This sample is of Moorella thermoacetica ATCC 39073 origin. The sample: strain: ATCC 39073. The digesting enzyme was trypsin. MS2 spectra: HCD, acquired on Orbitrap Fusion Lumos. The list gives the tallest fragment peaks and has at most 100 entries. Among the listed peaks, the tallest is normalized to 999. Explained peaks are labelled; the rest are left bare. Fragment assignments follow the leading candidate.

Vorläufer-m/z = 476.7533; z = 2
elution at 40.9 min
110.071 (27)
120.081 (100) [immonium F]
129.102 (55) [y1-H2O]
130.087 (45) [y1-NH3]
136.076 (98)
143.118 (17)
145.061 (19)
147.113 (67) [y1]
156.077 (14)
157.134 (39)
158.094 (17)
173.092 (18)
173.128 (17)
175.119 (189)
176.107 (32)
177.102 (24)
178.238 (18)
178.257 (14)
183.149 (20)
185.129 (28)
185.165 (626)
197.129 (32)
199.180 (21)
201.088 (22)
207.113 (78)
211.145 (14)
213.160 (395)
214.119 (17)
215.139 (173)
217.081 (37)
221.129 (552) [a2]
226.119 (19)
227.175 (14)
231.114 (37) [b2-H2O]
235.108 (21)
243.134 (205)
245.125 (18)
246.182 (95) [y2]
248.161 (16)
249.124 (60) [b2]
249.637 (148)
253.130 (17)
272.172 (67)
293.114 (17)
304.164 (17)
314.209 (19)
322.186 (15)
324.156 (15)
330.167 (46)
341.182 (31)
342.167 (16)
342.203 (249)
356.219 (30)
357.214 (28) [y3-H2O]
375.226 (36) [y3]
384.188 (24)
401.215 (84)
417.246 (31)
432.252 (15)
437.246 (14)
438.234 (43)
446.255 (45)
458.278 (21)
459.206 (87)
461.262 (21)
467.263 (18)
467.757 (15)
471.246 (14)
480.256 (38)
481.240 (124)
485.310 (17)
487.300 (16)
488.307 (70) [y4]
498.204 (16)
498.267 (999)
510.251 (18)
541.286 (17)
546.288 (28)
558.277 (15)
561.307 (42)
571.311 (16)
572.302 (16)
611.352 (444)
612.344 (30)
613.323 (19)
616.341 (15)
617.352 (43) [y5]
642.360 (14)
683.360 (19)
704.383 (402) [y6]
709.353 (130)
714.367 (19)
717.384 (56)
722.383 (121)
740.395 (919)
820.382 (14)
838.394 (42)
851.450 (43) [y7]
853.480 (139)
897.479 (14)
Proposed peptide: TFSELEVK
Conf.: 99%
Monoisotopic mass: 951.4913 Da
Precursor error: +0.8 ppm
Share of listed intensity explained: 19%
Bond coverage: 7 of 7
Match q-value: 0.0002
Measured neutral mass: 951.492 Da
Likely co-fragmented peptide: VLELPPER, 2+, precursor 476.78. Ions: y1 175.12, b2 213.16, y2 304.16, b3 342.20, y3 401.22, y4 498.27, y5 611.35, y6 740.40, y7 853.48